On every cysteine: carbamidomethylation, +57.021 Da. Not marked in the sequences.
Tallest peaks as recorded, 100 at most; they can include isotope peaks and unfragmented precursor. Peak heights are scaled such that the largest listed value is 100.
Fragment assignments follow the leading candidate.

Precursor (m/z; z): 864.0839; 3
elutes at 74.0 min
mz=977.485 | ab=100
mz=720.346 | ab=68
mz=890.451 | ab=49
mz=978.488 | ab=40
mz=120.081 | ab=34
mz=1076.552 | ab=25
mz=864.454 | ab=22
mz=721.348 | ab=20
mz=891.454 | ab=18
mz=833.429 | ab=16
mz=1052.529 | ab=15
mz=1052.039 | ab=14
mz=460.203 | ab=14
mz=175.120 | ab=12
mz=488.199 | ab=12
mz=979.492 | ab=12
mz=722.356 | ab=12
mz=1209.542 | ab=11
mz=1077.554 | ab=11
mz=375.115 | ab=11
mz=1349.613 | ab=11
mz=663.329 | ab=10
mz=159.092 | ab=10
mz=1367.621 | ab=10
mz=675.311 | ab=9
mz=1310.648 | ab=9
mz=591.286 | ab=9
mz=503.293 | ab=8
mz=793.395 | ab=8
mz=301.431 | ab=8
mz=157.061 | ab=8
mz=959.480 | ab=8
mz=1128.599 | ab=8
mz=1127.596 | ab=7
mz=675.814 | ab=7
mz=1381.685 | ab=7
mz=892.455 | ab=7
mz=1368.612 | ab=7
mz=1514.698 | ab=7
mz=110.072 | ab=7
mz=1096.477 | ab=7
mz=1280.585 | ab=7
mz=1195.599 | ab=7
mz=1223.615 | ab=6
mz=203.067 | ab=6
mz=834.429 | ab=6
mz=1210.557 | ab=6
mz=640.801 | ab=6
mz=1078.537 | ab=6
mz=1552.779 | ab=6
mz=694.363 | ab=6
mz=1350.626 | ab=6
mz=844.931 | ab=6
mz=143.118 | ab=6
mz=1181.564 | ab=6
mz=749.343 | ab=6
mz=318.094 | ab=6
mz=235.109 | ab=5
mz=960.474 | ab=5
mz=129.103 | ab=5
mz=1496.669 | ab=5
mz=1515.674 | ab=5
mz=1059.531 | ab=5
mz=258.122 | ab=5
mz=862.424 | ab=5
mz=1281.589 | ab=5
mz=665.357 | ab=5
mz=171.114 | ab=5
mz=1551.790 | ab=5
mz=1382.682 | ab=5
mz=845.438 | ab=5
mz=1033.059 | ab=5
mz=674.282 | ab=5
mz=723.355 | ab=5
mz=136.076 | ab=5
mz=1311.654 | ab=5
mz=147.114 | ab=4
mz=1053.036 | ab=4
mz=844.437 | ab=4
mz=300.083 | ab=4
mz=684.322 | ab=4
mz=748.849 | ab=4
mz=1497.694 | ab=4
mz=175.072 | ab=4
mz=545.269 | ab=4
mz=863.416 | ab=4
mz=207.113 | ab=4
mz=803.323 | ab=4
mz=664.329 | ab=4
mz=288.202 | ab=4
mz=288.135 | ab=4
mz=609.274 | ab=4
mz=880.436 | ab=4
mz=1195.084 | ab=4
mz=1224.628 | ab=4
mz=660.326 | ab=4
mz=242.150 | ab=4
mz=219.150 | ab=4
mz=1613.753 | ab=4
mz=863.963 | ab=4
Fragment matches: 175.120: y1 +R | 288.202: y2 +I | 503.293: y4 +NT | 663.329: y5 +C | 720.346: y6 +G | 833.429: y7 +L | 890.451: y8 +G | 977.485: y9 +S | 1076.552: y10 +V | 1223.615: y11 +F | 1310.648: y12 +S | 1381.685: y13 +A | 1551.790: y15 +GI | 844.931: y16^2+ +H | 1052.039: y19^2+ +WEV | 203.067: b2 +N[Deamidated]S | 318.094: b3 +D | 375.115: b4 +G | 488.199: b5 +I | 674.282: b6 +W | 803.323: b7 +E | 1096.477: b10 +VHG | 1209.542: b11 +I | 1280.585: b12 +A | 640.801: b12^2+ | 1367.621: b13 +S | 684.322: b13^2+ | 1514.698: b14 +F | 1613.753: b15 +V | 959.480: y9-H2O | 1059.531: y10-NH3 | 300.083: b3-H2O | 1349.613: b13-H2O | 675.311: b13-H2O^2+ | 1496.669: b14-H2O | 1497.694: b14-NH3 | 748.849: b14-H2O^2+ | 749.343: b14-NH3^2+ | 175.072: a2 | 460.203: a5 | 1181.564: a11 | 143.118: int GI-CO | 171.114: int GI | 207.113: int SF-CO | 235.109: int SF | 242.150: int GIA | 110.072: immonium H | 120.081: immonium F | 159.092: immonium W | 664.329: y5 iso1 | 675.814: b13-H2O^2+ iso1 | 721.348: y6 iso1 | 722.356: y6 iso2 | 723.355: y6 iso3 | 834.429: y7 iso1 | 845.438: y16^2+ iso1 | 891.454: y8 iso1 | 892.455: y8 iso2 | 978.488: y9 iso1 | 979.492: y9 iso2 | 1077.554: y10 iso1 | 1224.628: y11 iso1 | 1281.589: b12 iso1 | 1311.654: y12 iso1 | 1350.626: b13-H2O iso1 | 1382.682: y13 iso1
Assignment: N[Deamidated]SDGIWEVHGIASFVSGLGCNTIR
Confidence: 99%
PTMs: deamidation on N1
Chemical formula: C112H172N32O37S
Calculated mass: 2589.2282 Da
Mass error: +0.6 ppm
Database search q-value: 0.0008
Protein: Elastase 3 like isoform X1 (ela3l, A0A8M9QDY3)
Residues: 224-247
Taxon: Danio rerio
Precursor neutral mass: 2589.230 Da

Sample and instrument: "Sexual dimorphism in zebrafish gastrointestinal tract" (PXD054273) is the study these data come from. Sample source (organism): Danio rerio. Conditions of this sample: material: gastrointestinal tract. The protein sample was treated with trypsin for digestion. The peptide ions were fragmented by HCD; the mass spectrometer was Q Exactive HF.